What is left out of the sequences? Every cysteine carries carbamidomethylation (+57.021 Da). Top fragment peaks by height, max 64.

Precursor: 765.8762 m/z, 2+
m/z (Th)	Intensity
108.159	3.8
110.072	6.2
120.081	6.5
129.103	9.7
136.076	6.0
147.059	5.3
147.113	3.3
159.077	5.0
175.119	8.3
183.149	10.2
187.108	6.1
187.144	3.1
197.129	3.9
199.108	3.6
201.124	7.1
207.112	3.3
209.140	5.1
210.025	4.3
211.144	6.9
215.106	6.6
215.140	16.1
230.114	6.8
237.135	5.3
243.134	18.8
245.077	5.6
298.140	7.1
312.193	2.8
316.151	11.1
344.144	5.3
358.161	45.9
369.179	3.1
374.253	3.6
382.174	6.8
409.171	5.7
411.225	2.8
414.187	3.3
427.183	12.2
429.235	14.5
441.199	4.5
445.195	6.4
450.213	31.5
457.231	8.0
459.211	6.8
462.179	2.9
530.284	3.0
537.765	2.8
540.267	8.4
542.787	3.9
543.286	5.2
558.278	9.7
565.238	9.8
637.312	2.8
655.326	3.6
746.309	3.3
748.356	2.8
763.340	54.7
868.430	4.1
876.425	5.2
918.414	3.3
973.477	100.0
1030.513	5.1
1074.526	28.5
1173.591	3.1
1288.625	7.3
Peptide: IEDVTPIPTDCTR(me)
Reliability: 99%
Modified residues: methylation on R13
Explained intensity: 72%
Cleavages seen: 8 of 12
Protein's organism: Ectocarpus siliculosus
Measured neutral mass: 1529.738 Da
Order not shown by the fragments: I1-E2, P8-T9, C11-R13
Fragment matches: 973.477 [y8]; 763.340 [y6]; 358.161 [b3]; 450.213 [y3]; 1074.526 [y9]; 243.134 [b2]; 215.140 [a2]; 429.235 [a4]; 316.151 [internal-DVT]; 183.149 [internal-PI-CO]; 565.238 [y4]; 558.278 [b5]; 540.267 [b5-H2O]; 457.231 [b4]; 1288.625 [y11]; 298.140 [internal-DVT-H2O]; 201.124 [internal-VT]; 211.144 [internal-PI]; 382.174 [y6++]; 445.195 [internal-EDVT]; 245.077 [internal-ED]; 344.144 [internal-EDV]; 876.425 [y7]; 199.108 [internal-TP]; 655.326 [b6]; 746.309 [y6-NH3]; 1173.591 [y10]; 530.284 [a5]; 312.193 [internal-TPI]; 537.765 [y9++]

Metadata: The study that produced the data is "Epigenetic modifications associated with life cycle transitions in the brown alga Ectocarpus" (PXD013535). The analysed material came from Ectocarpus siliculosus. Sample conditions: strain: Ec32; material: histones from isolated nuclei; extract: acid-extracted histones, SDS-PAGE gel band, protease digest. The protease used was trypsin. Spectra were recorded on Q Exactive HF-X using HCD fragmentation.